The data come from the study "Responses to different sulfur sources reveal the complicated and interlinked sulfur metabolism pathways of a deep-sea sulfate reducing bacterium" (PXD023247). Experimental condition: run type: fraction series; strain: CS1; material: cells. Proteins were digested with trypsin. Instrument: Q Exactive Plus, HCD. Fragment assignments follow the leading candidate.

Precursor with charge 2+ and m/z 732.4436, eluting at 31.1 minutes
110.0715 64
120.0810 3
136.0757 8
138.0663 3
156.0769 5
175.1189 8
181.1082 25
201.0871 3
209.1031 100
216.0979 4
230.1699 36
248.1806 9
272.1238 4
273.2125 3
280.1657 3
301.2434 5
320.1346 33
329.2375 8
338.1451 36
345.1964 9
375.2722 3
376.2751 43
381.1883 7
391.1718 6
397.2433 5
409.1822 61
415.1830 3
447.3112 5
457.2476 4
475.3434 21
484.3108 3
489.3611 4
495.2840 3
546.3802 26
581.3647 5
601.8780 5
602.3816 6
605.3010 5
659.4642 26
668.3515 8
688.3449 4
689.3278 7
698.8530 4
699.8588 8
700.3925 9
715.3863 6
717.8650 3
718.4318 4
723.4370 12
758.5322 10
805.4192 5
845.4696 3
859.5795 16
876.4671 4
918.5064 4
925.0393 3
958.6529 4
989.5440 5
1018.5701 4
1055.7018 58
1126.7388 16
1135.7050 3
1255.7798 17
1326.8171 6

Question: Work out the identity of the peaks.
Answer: 376.2751 y1 +K[+229.1629], 475.3434 y2 +V, 546.3802 y3 +A, 659.4642 y4 +L, 758.5322 y5 +V, 859.5795 y6 +T, 958.6529 y7 +V, 1055.7018 y8 +P, 1126.7388 y9 +A, 1255.7798 y10 +E, 1326.8171 y11 +A, 209.1031 b2 +HA, 338.1451 b3 +E, 409.1822 b4 +A, 605.3010 b6 +PV, 805.4192 b8 +TV, 918.5064 b9 +L, 989.5440 b10 +A, 320.1346 b3-H2O, 391.1718 b4-H2O, 688.3449 b7-H2O, 181.1082 a2, 381.1883 a4, 723.4370 precursor-H2O++, 201.0871 AE internal, 272.1238 AEA internal, 397.2433 PVTV internal, 581.3647 PVTVLA internal, 110.0715 imm H, 230.1699 intact tag

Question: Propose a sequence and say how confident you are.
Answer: HAEAPVTVLAVK[+229.1629] - almost certain, 99%

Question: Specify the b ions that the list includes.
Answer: b2, b3, b4, b6, b8, b9 and b10.

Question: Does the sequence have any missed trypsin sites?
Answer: Missed cleavages: none.

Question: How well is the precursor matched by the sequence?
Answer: Using the theoretical m/z of 732.4428, one obtains an error of +1.1 ppm.